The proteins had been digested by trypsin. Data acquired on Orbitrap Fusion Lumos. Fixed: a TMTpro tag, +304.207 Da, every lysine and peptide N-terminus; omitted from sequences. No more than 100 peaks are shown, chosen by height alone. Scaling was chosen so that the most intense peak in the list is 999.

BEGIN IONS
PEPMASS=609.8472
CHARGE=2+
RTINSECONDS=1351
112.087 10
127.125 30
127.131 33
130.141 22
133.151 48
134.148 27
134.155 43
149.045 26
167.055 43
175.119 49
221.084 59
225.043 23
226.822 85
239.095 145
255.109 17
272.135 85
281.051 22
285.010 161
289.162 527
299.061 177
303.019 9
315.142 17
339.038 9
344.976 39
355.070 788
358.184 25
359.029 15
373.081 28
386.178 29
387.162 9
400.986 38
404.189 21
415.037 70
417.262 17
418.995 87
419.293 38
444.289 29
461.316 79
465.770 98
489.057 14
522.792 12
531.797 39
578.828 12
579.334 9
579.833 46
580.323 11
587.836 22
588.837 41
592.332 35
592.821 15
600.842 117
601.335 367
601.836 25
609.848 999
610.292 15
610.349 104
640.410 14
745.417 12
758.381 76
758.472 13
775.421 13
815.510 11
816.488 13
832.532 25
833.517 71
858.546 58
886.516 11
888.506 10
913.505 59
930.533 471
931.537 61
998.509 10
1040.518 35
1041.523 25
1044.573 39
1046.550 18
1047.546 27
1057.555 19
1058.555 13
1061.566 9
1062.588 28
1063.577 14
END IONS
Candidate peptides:
1) RPVTGN[+0.9840]NR (prob. 99%)
Elemental formula: C44[13C]7H88N16[15N]2O16; Bond coverage: 4 of 7; Neutral mass: 1217.680 Da
Fragment ions:
mz,ion
175.119,y1
289.162,y2
404.189,y3
758.381,y7
461.316,b1
815.510,b5
930.533,b6
465.770,b6^2+
1044.573,b7
522.792,b7^2+
272.135,y2-NH3
386.178,y3-H2O
387.162,y3-NH3
640.410,b3-NH3
913.505,b6-NH3
600.842,parent-H2O^2+
601.335,parent-NH3^2+
609.848,parent^2+
112.087,Imm-R-NH3
127.125,reporter ion
127.131,reporter ion
130.141,reporter ion
133.151,reporter ion
134.148,reporter ion
134.155,reporter ion
601.836,parent-NH3^2+ 13C
610.349,parent^2+ 13C
931.537,b6 13C